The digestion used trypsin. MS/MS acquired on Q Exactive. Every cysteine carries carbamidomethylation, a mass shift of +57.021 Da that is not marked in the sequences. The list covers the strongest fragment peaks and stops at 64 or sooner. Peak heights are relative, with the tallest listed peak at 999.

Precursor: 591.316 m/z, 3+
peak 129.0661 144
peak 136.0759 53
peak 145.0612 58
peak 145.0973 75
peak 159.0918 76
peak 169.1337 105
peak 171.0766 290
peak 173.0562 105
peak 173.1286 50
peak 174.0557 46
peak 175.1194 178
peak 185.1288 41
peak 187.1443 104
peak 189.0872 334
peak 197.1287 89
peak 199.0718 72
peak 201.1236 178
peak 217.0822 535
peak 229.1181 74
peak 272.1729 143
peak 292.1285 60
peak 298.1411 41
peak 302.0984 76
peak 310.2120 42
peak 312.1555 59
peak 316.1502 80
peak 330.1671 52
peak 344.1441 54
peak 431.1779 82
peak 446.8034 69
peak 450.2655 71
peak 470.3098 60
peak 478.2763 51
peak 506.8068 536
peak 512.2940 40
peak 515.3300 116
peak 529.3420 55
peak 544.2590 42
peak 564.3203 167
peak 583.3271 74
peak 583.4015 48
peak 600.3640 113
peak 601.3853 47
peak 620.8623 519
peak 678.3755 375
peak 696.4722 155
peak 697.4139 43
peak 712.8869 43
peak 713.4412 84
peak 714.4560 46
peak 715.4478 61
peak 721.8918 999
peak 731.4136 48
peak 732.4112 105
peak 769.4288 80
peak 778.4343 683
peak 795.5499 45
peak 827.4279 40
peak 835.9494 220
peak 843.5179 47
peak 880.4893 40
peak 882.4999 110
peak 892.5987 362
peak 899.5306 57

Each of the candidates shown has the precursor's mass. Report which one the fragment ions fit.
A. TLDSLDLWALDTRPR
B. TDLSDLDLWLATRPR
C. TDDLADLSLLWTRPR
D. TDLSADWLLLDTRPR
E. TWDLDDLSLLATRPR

B - TDLSDLDLWLATRPR.

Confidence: firm
Explained peaks:
W immonium 159.0918
int LS-CO 173.1286
y(1) 175.1194
int LA 185.1288
a(2) 189.0872
b(2)-H2O 199.0718
int LS 201.1236
b(2) 217.0822
int DL 229.1181
y(2) 272.1729
int DLS-H2O 298.1411
b(3)-H2O 312.1555
int DLS 316.1502
b(3) 330.1671
int DLD 344.1441
int DLSD 431.1779
y(7)^2 450.2655
y(8)^2 506.8068
y(4)-NH3 512.2940
y(9)^2 564.3203
y(5)-NH3 583.3271
y(5) 600.3640
y(10)^2 620.8623
y(11)^2 678.3755
y(12)-H2O^2 712.8869
y(6) 713.4412
y(12)^2 721.8918
y(13)-H2O^2 769.4288
y(13)^2 778.4343
y(14)-NH3^2 827.4279
y(14)^2 835.9494
y(7)-NH3 882.4999
y(7) 899.5306